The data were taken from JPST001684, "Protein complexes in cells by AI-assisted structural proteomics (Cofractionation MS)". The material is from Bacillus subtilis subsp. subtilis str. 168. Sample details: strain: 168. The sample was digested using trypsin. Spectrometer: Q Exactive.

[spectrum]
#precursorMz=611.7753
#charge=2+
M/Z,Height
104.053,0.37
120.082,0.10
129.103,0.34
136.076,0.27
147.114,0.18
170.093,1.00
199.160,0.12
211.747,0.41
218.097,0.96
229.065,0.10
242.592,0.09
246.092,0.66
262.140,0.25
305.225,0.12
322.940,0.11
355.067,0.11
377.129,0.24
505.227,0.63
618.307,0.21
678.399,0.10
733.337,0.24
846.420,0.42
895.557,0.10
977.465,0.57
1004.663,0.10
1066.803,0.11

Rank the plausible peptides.
NMMIDIGADDK
Assignment confidence: very high, 99%

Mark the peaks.
147.114 [y1], 262.140 [y2], 505.227 [y5], 618.307 [y6], 733.337 [y7], 846.420 [y8], 977.465 [y9], 246.092 [b2], 377.129 [b3], 129.103 [y1-H2O], 229.065 [b2-NH3], 218.097 [a2], 104.053 [imm. M]

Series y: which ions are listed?
y1, y2, y5, y6, y7, y8 and y9.

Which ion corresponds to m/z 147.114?
The ion y1 gives the peak at m/z 147.114; it corresponds to the last residue (K), charge 1+.